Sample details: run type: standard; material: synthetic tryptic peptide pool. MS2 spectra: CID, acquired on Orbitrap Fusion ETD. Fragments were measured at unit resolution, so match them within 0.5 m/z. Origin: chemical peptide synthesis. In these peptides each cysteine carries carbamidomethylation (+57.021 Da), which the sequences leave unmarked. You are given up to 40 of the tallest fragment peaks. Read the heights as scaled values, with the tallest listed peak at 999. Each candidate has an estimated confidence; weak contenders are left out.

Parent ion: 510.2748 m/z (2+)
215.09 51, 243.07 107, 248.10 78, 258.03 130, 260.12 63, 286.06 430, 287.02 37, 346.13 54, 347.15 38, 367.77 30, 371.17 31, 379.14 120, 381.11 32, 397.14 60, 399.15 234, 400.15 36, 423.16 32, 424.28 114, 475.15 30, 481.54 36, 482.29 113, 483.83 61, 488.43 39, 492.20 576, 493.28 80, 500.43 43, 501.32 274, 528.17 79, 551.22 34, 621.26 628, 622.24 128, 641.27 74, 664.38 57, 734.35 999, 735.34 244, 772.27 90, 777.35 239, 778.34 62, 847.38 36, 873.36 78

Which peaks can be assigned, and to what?
248.10  y2
379.14  y3
492.20  y4
621.26  y5
734.35  y6
367.77  y6²⁺
847.38  y7
424.28  y7²⁺
286.06  b3
399.15  b4
528.17  b5
641.27  b6
772.27  b7
873.36  b8
475.15  y4-NH3
381.11  b4-H2O
258.03  a3
371.17  a4
501.32  precursor-H2O²⁺
400.15  b4 13C
493.28  y4 13C
622.24  y5 13C
735.34  y6 13C

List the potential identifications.
DGLLEIMTK (prob. 0.99)

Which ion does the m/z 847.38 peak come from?
The signal at m/z 847.38 corresponds to y7, namely the last 7 residues (LLEIMTK), charge 1+.

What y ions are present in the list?
y2, y3, y4, y5, y6 and y7.

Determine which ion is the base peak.
That peak, m/z 734.35, is y6: the last 6 residues (LEIMTK), charge 1+.